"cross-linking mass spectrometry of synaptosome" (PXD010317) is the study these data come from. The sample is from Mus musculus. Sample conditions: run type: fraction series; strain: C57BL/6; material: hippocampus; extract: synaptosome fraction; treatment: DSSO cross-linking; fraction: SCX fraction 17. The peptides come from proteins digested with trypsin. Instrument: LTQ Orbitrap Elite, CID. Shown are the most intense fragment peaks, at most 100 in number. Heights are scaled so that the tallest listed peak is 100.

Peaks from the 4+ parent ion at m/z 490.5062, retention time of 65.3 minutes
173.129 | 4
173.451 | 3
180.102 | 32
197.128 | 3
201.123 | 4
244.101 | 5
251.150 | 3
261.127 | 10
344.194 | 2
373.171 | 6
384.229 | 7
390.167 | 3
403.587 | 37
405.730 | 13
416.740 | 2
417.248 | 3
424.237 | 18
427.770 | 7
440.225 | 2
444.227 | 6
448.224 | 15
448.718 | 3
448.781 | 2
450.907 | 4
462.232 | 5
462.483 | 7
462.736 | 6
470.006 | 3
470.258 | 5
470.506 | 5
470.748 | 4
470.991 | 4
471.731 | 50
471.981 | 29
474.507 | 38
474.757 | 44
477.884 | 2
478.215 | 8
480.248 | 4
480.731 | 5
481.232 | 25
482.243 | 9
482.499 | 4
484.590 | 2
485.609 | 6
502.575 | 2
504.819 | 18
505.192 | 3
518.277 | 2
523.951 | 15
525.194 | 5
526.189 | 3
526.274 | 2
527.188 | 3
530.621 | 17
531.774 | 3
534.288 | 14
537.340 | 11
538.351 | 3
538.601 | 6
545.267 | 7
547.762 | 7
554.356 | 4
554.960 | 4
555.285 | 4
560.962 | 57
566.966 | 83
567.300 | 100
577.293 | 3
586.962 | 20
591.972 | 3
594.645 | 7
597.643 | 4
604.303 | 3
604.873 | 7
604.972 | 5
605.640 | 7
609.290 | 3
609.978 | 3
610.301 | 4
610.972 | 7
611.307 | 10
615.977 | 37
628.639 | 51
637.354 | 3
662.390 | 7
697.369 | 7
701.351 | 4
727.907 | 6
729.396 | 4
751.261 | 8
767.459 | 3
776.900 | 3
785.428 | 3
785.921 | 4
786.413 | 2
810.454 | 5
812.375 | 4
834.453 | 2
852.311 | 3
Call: LM[Oxidation]EDMDTVIKPRPQAAK [99%]
Calculated mass: 1957.9965 Da
Error: -0.4 ppm
Intensity explained: 44%
From protein: Calmodulin-regulated spectrin-associated protein 2 (Camsap2, Q8C1B1)
Residues: 1216-1232
Organism: Mus musculus
Observed mass: 1957.996 Da
Order not fixed by the main ion series: I9-K10, P11-P13, Q14-A16
Ion assignments: y4 at 417.248, y7 +PRP at 767.459, y7 2+ at 384.229, y9 2+ +IK at 504.819, y10 2+ +V at 554.356, y11 2+ +T at 604.873, y11 3+ at 403.587, y12 2+ +D at 662.390, y13 2+ +M at 727.907, y13 3+ at 485.609, y14 2+ +D at 785.428, y14 3+ at 523.951, y15 3+ +E at 566.966, y16 3+ +M[Oxidation] at 615.977, y16 4+ at 462.232, b2 +LM[Oxidation] at 261.127, b3 +E at 390.167, b4 +D at 505.192, b6 +MD at 751.261, b7 +T at 852.311, b16 3+ at 604.972, y2-NH3 at 201.123, b2-CH4SO at 197.128, precursor-CH4SO 4+ at 474.507, y16 4+ M+1 at 462.483, y16 4+ M+2 at 462.736, precursor-CH4SO 4+ M+1 at 474.757, y15 3+ M+1 at 567.300